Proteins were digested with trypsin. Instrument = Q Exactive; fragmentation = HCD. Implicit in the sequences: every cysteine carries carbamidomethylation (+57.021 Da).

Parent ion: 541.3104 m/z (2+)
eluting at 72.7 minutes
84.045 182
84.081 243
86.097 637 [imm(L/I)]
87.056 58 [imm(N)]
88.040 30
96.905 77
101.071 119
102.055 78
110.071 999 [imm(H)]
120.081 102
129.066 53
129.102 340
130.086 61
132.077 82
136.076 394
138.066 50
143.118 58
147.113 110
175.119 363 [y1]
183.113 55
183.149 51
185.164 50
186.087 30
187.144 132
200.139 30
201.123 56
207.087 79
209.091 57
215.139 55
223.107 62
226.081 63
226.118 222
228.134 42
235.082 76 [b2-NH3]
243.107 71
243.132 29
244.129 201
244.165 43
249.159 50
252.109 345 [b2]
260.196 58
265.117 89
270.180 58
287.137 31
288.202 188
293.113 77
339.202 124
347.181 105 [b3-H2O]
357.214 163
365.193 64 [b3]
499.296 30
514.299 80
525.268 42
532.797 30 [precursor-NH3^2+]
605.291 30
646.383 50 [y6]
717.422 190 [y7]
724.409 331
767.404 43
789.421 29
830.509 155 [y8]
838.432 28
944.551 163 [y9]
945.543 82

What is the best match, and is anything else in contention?
HNIASIAISR (confidence 99%)

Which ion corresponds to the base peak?
The annotation at m/z 110.071 is imm(H), which stands for the immonium ion of histidine.